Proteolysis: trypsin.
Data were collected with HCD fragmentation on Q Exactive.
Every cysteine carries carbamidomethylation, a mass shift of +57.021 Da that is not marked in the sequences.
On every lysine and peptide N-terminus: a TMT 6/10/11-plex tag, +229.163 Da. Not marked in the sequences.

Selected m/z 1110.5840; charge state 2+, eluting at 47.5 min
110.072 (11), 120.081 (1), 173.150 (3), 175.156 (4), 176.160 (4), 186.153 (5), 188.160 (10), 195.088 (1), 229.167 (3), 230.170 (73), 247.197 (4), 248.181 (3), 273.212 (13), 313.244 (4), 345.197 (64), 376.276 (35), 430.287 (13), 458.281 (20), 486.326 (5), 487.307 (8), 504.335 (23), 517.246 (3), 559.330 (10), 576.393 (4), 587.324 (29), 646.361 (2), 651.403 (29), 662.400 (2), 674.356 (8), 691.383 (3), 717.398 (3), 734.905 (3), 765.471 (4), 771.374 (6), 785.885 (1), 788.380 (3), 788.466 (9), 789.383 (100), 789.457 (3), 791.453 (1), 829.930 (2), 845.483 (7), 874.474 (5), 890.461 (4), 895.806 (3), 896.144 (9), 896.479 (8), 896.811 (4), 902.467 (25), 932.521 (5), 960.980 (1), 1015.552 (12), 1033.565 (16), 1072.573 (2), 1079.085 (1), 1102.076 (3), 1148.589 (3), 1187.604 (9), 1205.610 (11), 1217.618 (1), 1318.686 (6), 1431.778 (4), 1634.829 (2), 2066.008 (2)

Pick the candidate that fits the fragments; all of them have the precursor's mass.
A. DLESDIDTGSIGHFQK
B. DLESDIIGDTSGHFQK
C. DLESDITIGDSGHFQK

Candidate B. The b and y ion matches total 13 for A, 20 for B and 14 for C.

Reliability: firm, 99%
Fragment matches:
110.072  H immonium
120.081  F immonium
195.088  internal GH
230.170  intact tag
345.197  b(1)
376.276  y(1)
430.287  a(2)
458.281  b(2)
486.326  y(2)-H2O
487.307  y(2)-NH3
504.335  y(2)
559.330  a(3)
587.324  b(3)
646.361  a(4)
651.403  y(3)
674.356  b(4)
771.374  b(5)-H2O
788.466  y(4)
789.383  b(5)
845.483  y(5)
874.474  a(6)
902.467  b(6)
932.521  y(6)
1015.552  b(7)
1033.565  y(7)
1072.573  b(8)
1102.076  precursor-NH3^2
1148.589  y(8)
1187.604  b(9)
1205.610  y(9)
1318.686  y(10)
1431.778  y(11)